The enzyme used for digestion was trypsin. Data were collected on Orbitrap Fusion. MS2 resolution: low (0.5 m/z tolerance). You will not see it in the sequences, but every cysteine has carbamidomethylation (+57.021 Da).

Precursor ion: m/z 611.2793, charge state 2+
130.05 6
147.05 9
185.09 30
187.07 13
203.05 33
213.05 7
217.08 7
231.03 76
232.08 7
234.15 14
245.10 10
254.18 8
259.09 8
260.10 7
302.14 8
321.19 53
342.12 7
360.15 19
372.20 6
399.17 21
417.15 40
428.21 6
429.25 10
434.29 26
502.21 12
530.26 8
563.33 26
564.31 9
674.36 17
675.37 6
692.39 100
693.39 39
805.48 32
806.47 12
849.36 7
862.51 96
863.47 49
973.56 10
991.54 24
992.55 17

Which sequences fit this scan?
  DDEGIEEISSK (firm)

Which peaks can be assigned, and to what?
y1-NH3 = 130.05; y1 = 147.05; a2 = 203.05; b2-H2O = 213.05; y2-NH3 = 217.08; b2 = 231.03; y2 = 234.15; y3 = 321.19; b3-H2O = 342.12; b3 = 360.15; b4-H2O = 399.17; b4 = 417.15; y4 = 434.29; a5 = 502.21; b5 = 530.26; y5 = 563.33; y5 13C = 564.31; y6-H2O = 674.36; y6 = 692.39; y6 13C = 693.39; y7 = 805.48; y7 13C = 806.47; y8 = 862.51; y8 13C = 863.47; y9-H2O = 973.56; y9 = 991.54; y9 13C = 992.55

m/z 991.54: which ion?
Ion y9 is the peak at m/z 991.54: the last 9 residues (EGIEEISSK), charge 1+.